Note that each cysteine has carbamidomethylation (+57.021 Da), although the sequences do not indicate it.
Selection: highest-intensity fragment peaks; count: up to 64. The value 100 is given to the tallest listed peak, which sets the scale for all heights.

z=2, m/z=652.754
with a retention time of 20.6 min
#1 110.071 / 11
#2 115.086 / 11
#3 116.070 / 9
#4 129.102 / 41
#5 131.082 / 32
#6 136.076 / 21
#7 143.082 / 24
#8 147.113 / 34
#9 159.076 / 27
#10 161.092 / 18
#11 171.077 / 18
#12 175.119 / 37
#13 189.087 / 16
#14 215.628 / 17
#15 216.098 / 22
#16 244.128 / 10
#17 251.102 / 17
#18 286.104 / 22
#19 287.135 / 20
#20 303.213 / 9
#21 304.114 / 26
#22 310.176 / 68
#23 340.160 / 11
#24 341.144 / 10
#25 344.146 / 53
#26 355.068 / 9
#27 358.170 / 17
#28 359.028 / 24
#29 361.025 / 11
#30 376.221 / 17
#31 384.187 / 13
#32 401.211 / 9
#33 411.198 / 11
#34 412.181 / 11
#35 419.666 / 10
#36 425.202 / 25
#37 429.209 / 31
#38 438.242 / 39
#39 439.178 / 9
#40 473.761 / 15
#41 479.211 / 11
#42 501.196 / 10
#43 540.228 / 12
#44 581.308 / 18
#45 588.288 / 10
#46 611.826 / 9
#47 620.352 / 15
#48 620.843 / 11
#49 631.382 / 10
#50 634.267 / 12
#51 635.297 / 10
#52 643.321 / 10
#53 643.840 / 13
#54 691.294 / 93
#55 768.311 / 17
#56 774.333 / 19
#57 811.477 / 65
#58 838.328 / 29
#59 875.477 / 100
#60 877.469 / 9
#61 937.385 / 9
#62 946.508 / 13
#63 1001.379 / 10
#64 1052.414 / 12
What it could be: {"STDYM[+15.9949]GGCNGAR": "99%"}
Modified residues: oxidation on M5
Chemical formula: C49H77N17O21S2
Theoretical neutral mass: 1303.4921 Da
Bonds covered: 6 of 11
From protein: Catalase is an enzyme, present in all aerobic cells, that decomposes hydrogen peroxide to molecular (CAT, D8LN39)
Position in protein: 532-543
Protein's organism: Ectocarpus siliculosus
Order taken from the database: S1-T2, G7-A11
Assigned peaks: immonium Y (136.076); a2 (161.092); b2-H2O (171.077); y1 (175.119); b2 (189.087); b3-H2O (286.104); b3 (304.114); y8^2 (419.666); y9^2 (501.196); y6 (634.267); y7 (691.294); y8-CH4SO (774.333); y8 (838.328); y9 (1001.379); y10-CH4SO (1052.414)
Apparently also in the isolation window: AATNAPM[+15.9949]SAAVKR (2+), giving b2 (143.082); b3 (244.128); y2 (303.213); b4 (358.170); b5 (429.209); y8 (875.477); y9 (946.508)

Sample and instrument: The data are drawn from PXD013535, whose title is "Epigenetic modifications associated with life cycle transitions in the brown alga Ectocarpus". The sample was obtained from Ectocarpus siliculosus. Sample conditions: strain: Ec32; material: histones from isolated nuclei; extract: acid-extracted histones, SDS-PAGE gel band, protease digest. Peptides were produced with trypsin as the protease. Measured on Q Exactive HF-X (HCD).